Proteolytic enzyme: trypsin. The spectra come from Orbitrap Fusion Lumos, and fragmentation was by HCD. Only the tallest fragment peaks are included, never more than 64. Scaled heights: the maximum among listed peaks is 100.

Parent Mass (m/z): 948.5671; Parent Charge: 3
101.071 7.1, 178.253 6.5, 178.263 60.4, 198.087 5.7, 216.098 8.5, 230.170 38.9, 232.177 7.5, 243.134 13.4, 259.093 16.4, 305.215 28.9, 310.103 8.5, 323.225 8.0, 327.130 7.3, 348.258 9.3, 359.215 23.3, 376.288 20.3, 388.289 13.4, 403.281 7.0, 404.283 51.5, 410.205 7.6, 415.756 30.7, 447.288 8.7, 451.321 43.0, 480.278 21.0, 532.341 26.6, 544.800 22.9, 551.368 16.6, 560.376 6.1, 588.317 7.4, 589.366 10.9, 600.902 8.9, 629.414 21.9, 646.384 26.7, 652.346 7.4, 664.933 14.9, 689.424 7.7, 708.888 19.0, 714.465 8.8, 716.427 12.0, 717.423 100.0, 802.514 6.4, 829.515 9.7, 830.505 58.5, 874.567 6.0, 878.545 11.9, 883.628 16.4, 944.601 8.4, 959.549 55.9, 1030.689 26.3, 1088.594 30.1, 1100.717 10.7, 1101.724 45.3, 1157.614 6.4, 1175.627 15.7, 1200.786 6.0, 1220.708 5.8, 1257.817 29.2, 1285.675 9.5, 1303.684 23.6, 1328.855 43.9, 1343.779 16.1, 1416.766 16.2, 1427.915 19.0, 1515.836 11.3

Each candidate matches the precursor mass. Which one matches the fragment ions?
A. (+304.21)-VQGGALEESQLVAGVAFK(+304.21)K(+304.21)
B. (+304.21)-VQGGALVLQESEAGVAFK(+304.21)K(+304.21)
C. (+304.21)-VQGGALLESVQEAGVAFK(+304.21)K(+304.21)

(+304.21)-VQGGALEESQLVAGVAFK(+304.21)K(+304.21) (A). b and y ions matched: 27 for A, 19 for B and 19 for C.

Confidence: 0.99
Matched peaks: 101.071 is imm. Q; 198.087 is internal SQ-H2O; 216.098 is internal SQ; 243.134 is internal LE; 259.093 is internal EE; 305.215 is cleaved tag; 376.288 is a1; 404.283 is b1; 451.321 is y1; 532.341 is b2; 551.368 is y4^2+; 589.366 is b3; 600.902 is y5^2+; 629.414 is y6^2+; 646.384 is b4; 664.933 is y7^2+; 689.424 is a5; 714.465 is y8^2+; 717.423 is b5; 802.514 is a6; 830.505 is b6; 878.545 is y11^2+; 883.628 is y2; 959.549 is b7; 1030.689 is y3; 1088.594 is b8; 1101.724 is y4; 1157.614 is b9-H2O; 1175.627 is b9; 1200.786 is y5; 1220.708 is y18^2+; 1257.817 is y6; 1285.675 is b10-H2O; 1303.684 is b10; 1328.855 is y7; 1416.766 is b11; 1427.915 is y8; 1515.836 is b12